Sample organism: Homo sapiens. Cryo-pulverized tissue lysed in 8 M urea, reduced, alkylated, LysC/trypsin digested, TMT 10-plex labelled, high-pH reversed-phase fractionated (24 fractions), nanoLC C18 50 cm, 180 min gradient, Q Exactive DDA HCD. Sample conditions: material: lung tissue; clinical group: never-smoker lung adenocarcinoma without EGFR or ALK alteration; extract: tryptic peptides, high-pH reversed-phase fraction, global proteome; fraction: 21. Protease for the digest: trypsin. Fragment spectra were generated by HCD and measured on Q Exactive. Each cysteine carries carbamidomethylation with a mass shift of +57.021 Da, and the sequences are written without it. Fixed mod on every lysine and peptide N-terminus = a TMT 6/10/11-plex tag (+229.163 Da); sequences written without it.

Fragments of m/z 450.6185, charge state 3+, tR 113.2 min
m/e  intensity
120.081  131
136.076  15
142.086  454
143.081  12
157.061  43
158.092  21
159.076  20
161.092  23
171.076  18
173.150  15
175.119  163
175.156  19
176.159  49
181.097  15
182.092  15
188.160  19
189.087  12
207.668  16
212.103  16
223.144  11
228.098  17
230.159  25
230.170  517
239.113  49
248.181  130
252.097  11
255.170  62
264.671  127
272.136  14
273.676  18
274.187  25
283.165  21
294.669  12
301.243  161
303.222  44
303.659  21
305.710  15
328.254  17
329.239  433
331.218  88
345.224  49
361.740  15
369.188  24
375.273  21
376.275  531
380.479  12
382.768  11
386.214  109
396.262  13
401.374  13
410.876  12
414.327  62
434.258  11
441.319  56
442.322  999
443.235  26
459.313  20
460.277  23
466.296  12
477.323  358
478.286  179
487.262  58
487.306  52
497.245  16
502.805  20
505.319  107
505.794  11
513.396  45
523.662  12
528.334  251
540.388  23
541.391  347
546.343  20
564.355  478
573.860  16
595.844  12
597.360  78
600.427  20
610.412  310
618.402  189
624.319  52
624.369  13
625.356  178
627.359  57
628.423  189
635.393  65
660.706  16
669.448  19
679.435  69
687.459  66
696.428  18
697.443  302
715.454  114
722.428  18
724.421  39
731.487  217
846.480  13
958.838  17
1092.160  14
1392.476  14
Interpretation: VISVSTGTK - 0.90; or VIVSSTGTK - 0.10
The order of two neighbouring residues is in doubt.
PTMs: only the fixed ones
Precursor error: +0.4 ppm
Intensity explained: 47%
Bond coverage: 6 of 8
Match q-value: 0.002
From protein: Double-stranded RNA-specific editase 1 (ADARB1, P78563)
Protein's organism: Homo sapiens
Measured neutral mass: 1348.834 Da
Residues whose order the peaks leave open: S3-V4, T6-G7
Peak assignments for the leading candidate: {"376.275": "y(1)", "477.323": "y(2)", "635.393": "y(4)", "722.428": "y(5)", "329.239": "b(1)", "442.322": "b(2)", "628.423": "b(4)", "715.454": "b(5)", "459.313": "y(2)-H2O", "230.159": "y(2)-H2O++", "610.412": "b(4)-H2O", "697.443": "b(5)-H2O", "301.243": "a(1)", "414.327": "a(2)", "600.427": "a(4)", "687.459": "a(5)", "230.170": "whole tag"}
Likely also present: TFFVHTPNR (3+), giving y(1) 175.119, y(3) 386.214, b(2) 478.286, y(4) 487.262, y(5) 624.319, b(3) 625.356, b(4) 724.421